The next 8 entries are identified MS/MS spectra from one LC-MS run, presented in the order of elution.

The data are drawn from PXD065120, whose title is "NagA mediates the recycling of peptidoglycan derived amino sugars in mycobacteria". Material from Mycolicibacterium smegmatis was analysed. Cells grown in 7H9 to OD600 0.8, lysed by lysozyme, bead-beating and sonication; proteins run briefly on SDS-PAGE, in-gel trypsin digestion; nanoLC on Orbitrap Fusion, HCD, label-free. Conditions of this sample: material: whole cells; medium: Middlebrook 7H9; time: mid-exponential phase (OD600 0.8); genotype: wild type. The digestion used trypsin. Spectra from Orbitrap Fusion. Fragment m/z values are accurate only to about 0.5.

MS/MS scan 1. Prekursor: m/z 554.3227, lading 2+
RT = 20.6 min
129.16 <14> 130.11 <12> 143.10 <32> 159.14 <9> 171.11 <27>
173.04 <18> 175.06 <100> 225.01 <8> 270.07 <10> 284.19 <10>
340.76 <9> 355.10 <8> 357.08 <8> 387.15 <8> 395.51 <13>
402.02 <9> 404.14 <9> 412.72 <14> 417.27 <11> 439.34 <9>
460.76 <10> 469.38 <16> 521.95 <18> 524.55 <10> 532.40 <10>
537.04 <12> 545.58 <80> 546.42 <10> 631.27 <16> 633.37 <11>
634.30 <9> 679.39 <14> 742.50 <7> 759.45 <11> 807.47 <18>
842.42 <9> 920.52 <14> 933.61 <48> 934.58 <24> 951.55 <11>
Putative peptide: AVIQHRLDR
Confidence: almost certain
Theoretical neutral mass: 1106.6309 Da | Protein: Histidine--tRNA ligase (hisS, A0QWK7) | Location: 96-104
Fragment ions:
129.16 <14> [?] 130.11 <12> [?] 143.10 <32> [a_2] 159.14 <9> [?] 171.11 <27> [b_2]
173.04 <18> [?] 175.06 <100> [y_1] 225.01 <8> [?] 270.07 <10> [?] 284.19 <10> [b_3]
340.76 <9> [?] 355.10 <8> [?] 357.08 <8> [?] 387.15 <8> [?] 395.51 <13> [?]
402.02 <9> [?] 404.14 <9> [?] 412.72 <14> [y_6++] 417.27 <11> [?] 439.34 <9> [?]
460.76 <10> [?] 469.38 <16> [y_7++] 521.95 <18> [?] 524.55 <10> [?] 532.40 <10> [b_5-NH3]
537.04 <12> [?] 545.58 <80> [precursor-H2O++] 546.42 <10> [?] 631.27 <16> [?] 633.37 <11> [?]
634.30 <9> [?] 679.39 <14> [y_5-NH3] 742.50 <7> [?] 759.45 <11> [?] 807.47 <18> [y_6-NH3]
842.42 <9> [?] 920.52 <14> [y_7-NH3] 933.61 <48> [b_8] 934.58 <24> [b_8 iso1] 951.55 <11> [?]

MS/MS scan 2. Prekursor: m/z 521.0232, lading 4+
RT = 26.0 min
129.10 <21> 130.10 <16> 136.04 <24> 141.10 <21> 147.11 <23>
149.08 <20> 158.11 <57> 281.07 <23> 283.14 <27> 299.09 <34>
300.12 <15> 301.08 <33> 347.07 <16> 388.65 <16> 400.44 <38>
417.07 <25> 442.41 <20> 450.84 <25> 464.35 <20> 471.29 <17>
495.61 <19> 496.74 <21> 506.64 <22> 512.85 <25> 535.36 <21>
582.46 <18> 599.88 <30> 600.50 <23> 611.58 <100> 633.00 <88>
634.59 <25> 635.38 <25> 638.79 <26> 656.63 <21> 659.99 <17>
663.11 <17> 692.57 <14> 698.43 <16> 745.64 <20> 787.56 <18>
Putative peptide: NAPLTRPRPGHADYAGM[Oxidation]LK
Confidence: almost certain
Theoretical neutral mass: 2080.0636 Da | Protein: Chorismate synthase (aroC, A0QWQ9) | Location: 104-122
Fragment ions:
129.10 <21> [y_1-H2O] 130.10 <16> [?] 136.04 <24> [Y immonium] 141.10 <21> [?] 147.11 <23> [y_1]
149.08 <20> [?] 158.11 <57> [a_2] 281.07 <23> [?] 283.14 <27> [b_3] 299.09 <34> [?]
300.12 <15> [?] 301.08 <33> [?] 347.07 <16> [?] 388.65 <16> [?] 400.44 <38> [?]
417.07 <25> [?] 442.41 <20> [?] 450.84 <25> [?] 464.35 <20> [y_4] 471.29 <17> [?]
495.61 <19> [?] 496.74 <21> [?] 506.64 <22> [?] 512.85 <25> [?] 535.36 <21> [y_5]
582.46 <18> [?] 599.88 <30> [?] 600.50 <23> [y_16+++] 611.58 <100> [?] 633.00 <88> [y_17+++]
634.59 <25> [?] 635.38 <25> [?] 638.79 <26> [?] 656.63 <21> [y_18+++] 659.99 <17> [?]
663.11 <17> [?] 692.57 <14> [b_13++] 698.43 <16> [y_6] 745.64 <20> [?] 787.56 <18> [?]

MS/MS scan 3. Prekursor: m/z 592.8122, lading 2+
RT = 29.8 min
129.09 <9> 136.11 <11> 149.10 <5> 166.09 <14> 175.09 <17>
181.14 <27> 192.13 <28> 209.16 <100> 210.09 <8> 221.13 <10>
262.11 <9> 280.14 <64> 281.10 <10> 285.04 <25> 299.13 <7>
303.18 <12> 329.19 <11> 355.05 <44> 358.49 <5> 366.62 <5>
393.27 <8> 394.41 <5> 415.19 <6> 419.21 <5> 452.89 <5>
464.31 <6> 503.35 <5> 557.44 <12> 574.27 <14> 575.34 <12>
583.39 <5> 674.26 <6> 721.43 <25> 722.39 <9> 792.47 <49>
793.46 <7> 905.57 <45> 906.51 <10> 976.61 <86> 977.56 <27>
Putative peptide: AHALAFAAEGAR
Confidence: almost certain
Theoretical neutral mass: 1183.6098 Da | Protein: Short-chain dehydrogenase/reductase SDR (MSMEI_5838, I7GF94) | Location: 21-32
Fragment ions:
129.09 <9> [?] 136.11 <11> [?] 149.10 <5> [?] 166.09 <14> [?] 175.09 <17> [y_1]
181.14 <27> [a_2] 192.13 <28> [b_2-NH3] 209.16 <100> [b_2] 210.09 <8> [?] 221.13 <10> [?]
262.11 <9> [b_3-H2O] 280.14 <64> [b_3] 281.10 <10> [?] 285.04 <25> [?] 299.13 <7> [?]
303.18 <12> [y_3] 329.19 <11> [?] 355.05 <44> [?] 358.49 <5> [?] 366.62 <5> [?]
393.27 <8> [b_4] 394.41 <5> [?] 415.19 <6> [y_4-NH3] 419.21 <5> [?] 452.89 <5> [?]
464.31 <6> [b_5] 503.35 <5> [y_5] 557.44 <12> [y_11++] 574.27 <14> [y_6] 575.34 <12> [?]
583.39 <5> [a_6] 674.26 <6> [?] 721.43 <25> [y_7] 722.39 <9> [y_7 iso1] 792.47 <49> [y_8]
793.46 <7> [y_8 iso1] 905.57 <45> [y_9] 906.51 <10> [y_9 iso1] 976.61 <86> [y_10] 977.56 <27> [y_10 iso1]

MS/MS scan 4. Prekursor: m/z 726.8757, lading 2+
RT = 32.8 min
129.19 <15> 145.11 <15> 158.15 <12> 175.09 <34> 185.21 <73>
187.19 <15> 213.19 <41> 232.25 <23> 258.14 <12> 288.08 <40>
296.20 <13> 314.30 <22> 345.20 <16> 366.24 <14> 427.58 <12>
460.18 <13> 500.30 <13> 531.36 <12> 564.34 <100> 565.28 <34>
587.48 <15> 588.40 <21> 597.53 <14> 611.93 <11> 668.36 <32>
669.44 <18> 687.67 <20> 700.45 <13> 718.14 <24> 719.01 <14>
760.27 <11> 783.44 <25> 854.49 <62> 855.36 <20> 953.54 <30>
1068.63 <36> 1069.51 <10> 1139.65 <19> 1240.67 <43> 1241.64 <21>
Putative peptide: VITADVADAHDVAR
Confidence: almost certain
Theoretical neutral mass: 1451.7369 Da | Protein: Polyketide synthase (pks, Q3L885) | Location: 1239-1252
Fragment ions:
129.19 <15> [?] 145.11 <15> [?] 158.15 <12> [y_1-NH3] 175.09 <34> [y_1] 185.21 <73> [a_2]
187.19 <15> [?] 213.19 <41> [b_2] 232.25 <23> [?] 258.14 <12> [?] 288.08 <40> [?]
296.20 <13> [b_3-H2O] 314.30 <22> [b_3] 345.20 <16> [y_3] 366.24 <14> [?] 427.58 <12> [?]
460.18 <13> [y_4] 500.30 <13> [b_5] 531.36 <12> [?] 564.34 <100> [?] 565.28 <34> [?]
587.48 <15> [?] 588.40 <21> [?] 597.53 <14> [y_5] 611.93 <11> [y_12-H2O++] 668.36 <32> [y_6]
669.44 <18> [y_6 iso1] 687.67 <20> [?] 700.45 <13> [?] 718.14 <24> [precursor-H2O++] 719.01 <14> [?]
760.27 <11> [?] 783.44 <25> [y_7] 854.49 <62> [y_8] 855.36 <20> [y_8 iso1] 953.54 <30> [y_9]
1068.63 <36> [y_10] 1069.51 <10> [y_10 iso1] 1139.65 <19> [y_11] 1240.67 <43> [y_12] 1241.64 <21> [y_12 iso1]

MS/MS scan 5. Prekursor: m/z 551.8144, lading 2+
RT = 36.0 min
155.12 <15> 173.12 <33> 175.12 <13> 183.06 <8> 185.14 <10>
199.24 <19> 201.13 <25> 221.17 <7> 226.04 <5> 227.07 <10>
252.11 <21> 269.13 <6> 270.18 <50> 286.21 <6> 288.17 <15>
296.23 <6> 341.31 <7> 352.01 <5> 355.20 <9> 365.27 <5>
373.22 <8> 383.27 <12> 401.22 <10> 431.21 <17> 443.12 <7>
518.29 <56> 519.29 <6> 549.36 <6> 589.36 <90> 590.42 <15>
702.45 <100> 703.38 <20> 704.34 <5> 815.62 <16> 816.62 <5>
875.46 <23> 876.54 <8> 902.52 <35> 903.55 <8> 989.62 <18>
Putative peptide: LSSILASGAQR
Confidence: almost certain
Theoretical neutral mass: 1101.6142 Da | Protein: 5-methyltetrahydropteroyltriglutamate--homocysteine methyltransferase (metE, A0R6Q9) | Location: 414-424
Fragment ions:
155.12 <15> [?] 173.12 <33> [a_2] 175.12 <13> [y_1] 183.06 <8> [b_2-H2O] 185.14 <10> [?]
199.24 <19> [?] 201.13 <25> [b_2] 221.17 <7> [?] 226.04 <5> [?] 227.07 <10> [?]
252.11 <21> [?] 269.13 <6> [?] 270.18 <50> [b_3-H2O] 286.21 <6> [?] 288.17 <15> [b_3]
296.23 <6> [?] 341.31 <7> [?] 352.01 <5> [y_7++] 355.20 <9> [?] 365.27 <5> [?]
373.22 <8> [a_4] 383.27 <12> [b_4-H2O] 401.22 <10> [b_4] 431.21 <17> [y_4] 443.12 <7> [?]
518.29 <56> [y_5] 519.29 <6> [y_5 iso1] 549.36 <6> [?] 589.36 <90> [y_6] 590.42 <15> [y_6 iso1]
702.45 <100> [y_7] 703.38 <20> [y_7 iso1] 704.34 <5> [?] 815.62 <16> [y_8] 816.62 <5> [y_8 iso1]
875.46 <23> [?] 876.54 <8> [?] 902.52 <35> [y_9] 903.55 <8> [y_9 iso1] 989.62 <18> [y_10]

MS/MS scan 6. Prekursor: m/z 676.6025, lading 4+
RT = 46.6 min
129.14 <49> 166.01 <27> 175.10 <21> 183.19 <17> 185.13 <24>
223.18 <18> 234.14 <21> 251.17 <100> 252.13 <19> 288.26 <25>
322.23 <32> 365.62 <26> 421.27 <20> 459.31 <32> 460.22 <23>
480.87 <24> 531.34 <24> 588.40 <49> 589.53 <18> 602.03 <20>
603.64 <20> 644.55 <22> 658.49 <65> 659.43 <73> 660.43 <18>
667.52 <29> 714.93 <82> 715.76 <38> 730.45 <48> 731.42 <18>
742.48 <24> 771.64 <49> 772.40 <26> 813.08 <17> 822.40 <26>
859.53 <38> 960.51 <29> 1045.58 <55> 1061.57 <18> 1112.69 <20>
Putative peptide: LHAVLDNC[Carbamidomethyl]HPSAILTTTEAAEGVRK
Confidence: almost certain
Theoretical neutral mass: 2702.3810 Da | Protein: Long-chain-fatty-acid--AMP ligase FadD32 (fadD32, A0R618) | Location: 119-143
Fragment ions:
129.14 <49> [y_1-H2O] 166.01 <27> [?] 175.10 <21> [?] 183.19 <17> [?] 185.13 <24> [?]
223.18 <18> [a_2] 234.14 <21> [?] 251.17 <100> [b_2] 252.13 <19> [?] 288.26 <25> [?]
322.23 <32> [b_3] 365.62 <26> [?] 421.27 <20> [b_4] 459.31 <32> [y_4] 460.22 <23> [?]
480.87 <24> [y_9++] 531.34 <24> [?] 588.40 <49> [y_5] 589.53 <18> [y_5 iso1] 602.03 <20> [?]
603.64 <20> [?] 644.55 <22> [?] 658.49 <65> [b_12++] 659.43 <73> [y_6] 660.43 <18> [y_6 iso1]
667.52 <29> [?] 714.93 <82> [b_13++] 715.76 <38> [?] 730.45 <48> [y_7] 731.42 <18> [y_7 iso1]
742.48 <24> [?] 771.64 <49> [b_14++] 772.40 <26> [?] 813.08 <17> [?] 822.40 <26> [y_16++ or b_15++]
859.53 <38> [y_8] 960.51 <29> [y_9] 1045.58 <55> [?] 1061.57 <18> [y_10] 1112.69 <20> [?]

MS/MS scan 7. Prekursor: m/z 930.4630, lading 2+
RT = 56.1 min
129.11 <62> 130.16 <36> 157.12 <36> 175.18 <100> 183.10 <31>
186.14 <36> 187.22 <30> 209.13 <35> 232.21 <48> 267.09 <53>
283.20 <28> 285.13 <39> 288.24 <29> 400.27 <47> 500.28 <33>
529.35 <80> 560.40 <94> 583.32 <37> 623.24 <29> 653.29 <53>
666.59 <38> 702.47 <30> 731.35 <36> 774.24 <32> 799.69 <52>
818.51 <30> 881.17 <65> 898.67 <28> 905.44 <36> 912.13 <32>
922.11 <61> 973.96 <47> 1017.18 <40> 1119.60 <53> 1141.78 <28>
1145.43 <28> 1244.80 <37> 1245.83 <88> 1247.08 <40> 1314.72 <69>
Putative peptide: VYHEPDERFWVGIGR
Confidence: almost certain
Theoretical neutral mass: 1858.9115 Da | Protein: Protease 2 (MSMEG_5839, A0R4H9) | Location: 231-245
Fragment ions:
129.11 <62> [?] 130.16 <36> [?] 157.12 <36> [y_1-H2O] 175.18 <100> [y_1] 183.10 <31> [?]
186.14 <36> [?] 187.22 <30> [?] 209.13 <35> [?] 232.21 <48> [y_2] 267.09 <53> [?]
283.20 <28> [?] 285.13 <39> [?] 288.24 <29> [?] 400.27 <47> [b_3] 500.28 <33> [?]
529.35 <80> [b_4] 560.40 <94> [y_9++] 583.32 <37> [?] 623.24 <29> [?] 653.29 <53> [?]
666.59 <38> [y_11++] 702.47 <30> [?] 731.35 <36> [?] 774.24 <32> [?] 799.69 <52> [y_13++]
818.51 <30> [?] 881.17 <65> [y_14++] 898.67 <28> [?] 905.44 <36> [?] 912.13 <32> [?]
922.11 <61> [?] 973.96 <47> [?] 1017.18 <40> [?] 1119.60 <53> [y_9] 1141.78 <28> [?]
1145.43 <28> [?] 1244.80 <37> [?] 1245.83 <88> [?] 1247.08 <40> [?] 1314.72 <69> [?]

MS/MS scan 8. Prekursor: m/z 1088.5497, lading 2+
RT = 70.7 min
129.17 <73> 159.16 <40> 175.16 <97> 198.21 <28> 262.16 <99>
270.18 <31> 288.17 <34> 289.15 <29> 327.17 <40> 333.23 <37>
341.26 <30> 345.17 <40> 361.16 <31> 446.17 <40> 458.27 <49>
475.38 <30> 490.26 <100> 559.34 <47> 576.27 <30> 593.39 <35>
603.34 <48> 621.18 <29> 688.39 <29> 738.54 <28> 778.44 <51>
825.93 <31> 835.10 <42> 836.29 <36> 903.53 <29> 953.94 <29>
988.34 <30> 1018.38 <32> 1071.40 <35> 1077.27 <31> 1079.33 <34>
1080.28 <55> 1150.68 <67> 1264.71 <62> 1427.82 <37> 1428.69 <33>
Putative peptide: YGGTEIKYNGEEYLILSAR
Confidence: almost certain
Theoretical neutral mass: 2175.0848 Da | Protein: Co-chaperonin GroES (groES, A0QSS3) | Location: 74-92
Fragment ions:
129.17 <73> [?] 159.16 <40> [?] 175.16 <97> [y_1] 198.21 <28> [?] 262.16 <99> [?]
270.18 <31> [?] 288.17 <34> [?] 289.15 <29> [?] 327.17 <40> [?] 333.23 <37> [y_3]
341.26 <30> [?] 345.17 <40> [?] 361.16 <31> [b_4-H2O] 446.17 <40> [y_4] 458.27 <49> [?]
475.38 <30> [?] 490.26 <100> [b_5-H2O] 559.34 <47> [y_5] 576.27 <30> [y_10++] 593.39 <35> [?]
603.34 <48> [b_6-H2O] 621.18 <29> [b_6] 688.39 <29> [?] 738.54 <28> [?] 778.44 <51> [y_13++]
825.93 <31> [?] 835.10 <42> [y_14++] 836.29 <36> [?] 903.53 <29> [?] 953.94 <29> [?]
988.34 <30> [?] 1018.38 <32> [?] 1071.40 <35> [?] 1077.27 <31> [?] 1079.33 <34> [precursor-H2O++]
1080.28 <55> [?] 1150.68 <67> [y_10] 1264.71 <62> [y_11] 1427.82 <37> [y_12] 1428.69 <33> [y_12 iso1]